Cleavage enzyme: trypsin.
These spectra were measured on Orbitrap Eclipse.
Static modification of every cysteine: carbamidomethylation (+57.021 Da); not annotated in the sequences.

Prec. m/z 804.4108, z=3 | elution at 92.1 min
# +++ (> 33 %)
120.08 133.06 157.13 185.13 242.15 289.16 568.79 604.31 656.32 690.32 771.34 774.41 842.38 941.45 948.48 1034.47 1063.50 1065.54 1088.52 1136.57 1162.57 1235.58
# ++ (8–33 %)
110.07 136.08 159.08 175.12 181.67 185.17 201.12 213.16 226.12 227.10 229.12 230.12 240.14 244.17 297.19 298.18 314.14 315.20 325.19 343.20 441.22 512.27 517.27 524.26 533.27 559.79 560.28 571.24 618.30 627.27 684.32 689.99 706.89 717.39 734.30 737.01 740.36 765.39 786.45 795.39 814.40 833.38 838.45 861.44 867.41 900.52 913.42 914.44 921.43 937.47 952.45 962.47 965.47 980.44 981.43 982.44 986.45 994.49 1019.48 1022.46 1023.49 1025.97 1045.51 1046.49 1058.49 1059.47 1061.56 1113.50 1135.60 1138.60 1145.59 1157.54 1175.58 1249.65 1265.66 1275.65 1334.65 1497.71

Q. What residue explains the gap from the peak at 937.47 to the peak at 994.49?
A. The difference is 57.02, which corresponds to glycine (G), residue mass 57.02.

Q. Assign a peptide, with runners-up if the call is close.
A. LNTAHIDTAGAALVDSSGLSLDNR (prob. 99%)

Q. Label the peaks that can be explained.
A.
imm H 110.07
y1 175.12
TAG internal 230.12
y2 289.16
y4 517.27
b11-H2O++ 524.26
b11++ 533.27
b12-H2O++ 559.79
b12-NH3++ 560.28
b12++ 568.79
y5 604.31
y6 717.39
b7 765.39
y7 774.41
y8 861.44
b9 937.47
y9 948.48
b10 994.49
y10 1063.50
b11 1065.54
b12 1136.57
y11 1162.57
b13 1249.65
y12 1275.65
Probable second peptide in the scan: IAGTPESQEYVFFVADSQHER/3 at m/z 804.05, with b2 185.13, b3 242.15, b4 343.20, y3 441.22, y5 656.32, y6 771.34, y7 842.38, y8 941.45, y9 1088.52, y10 1235.58, y11 1334.65, y12 1497.71